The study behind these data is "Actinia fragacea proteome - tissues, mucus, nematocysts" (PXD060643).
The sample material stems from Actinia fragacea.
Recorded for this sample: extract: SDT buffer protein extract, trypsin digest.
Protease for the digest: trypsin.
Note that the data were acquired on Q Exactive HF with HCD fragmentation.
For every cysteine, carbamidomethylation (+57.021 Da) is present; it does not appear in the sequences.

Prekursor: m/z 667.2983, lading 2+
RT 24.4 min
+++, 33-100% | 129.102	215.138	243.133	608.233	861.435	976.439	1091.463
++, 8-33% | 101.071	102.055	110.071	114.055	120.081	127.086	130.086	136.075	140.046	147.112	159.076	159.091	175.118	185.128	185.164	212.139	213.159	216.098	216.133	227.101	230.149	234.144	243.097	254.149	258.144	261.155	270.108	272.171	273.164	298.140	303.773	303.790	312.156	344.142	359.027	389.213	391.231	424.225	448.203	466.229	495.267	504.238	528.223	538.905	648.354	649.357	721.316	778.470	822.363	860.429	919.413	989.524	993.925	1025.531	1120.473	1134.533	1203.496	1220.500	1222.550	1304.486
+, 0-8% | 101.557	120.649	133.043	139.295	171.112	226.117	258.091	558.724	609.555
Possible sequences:
* LEDGPTICGDEK (99%)
Formula: C54H88N14O23S | Calculated mass: 1332.5867 Da | Precursor mass error: -3.5 ppm | Share of listed intensity explained: 44% | Bonds covered: 9 of 11 | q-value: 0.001 | From protein: GTP cyclohydrolase 1 feedback regulatory protein (LOC116296973, A0A6P8I8H8) | Residues: 12-23 | Measured neutral mass: 1332.582 Da
Peak labels:
102.055 → imm. E
129.102 → y1-18
130.086 → y1-17
133.043 → imm. C(cam)
147.112 → y1
215.138 → a2
243.133 → b2
258.144 → y2-18
270.108 → internal DGP
448.203 → y4
608.233 → y5
721.316 → y6
822.363 → y7
919.413 → y8
976.439 → y9
1091.463 → y10
1220.500 → y11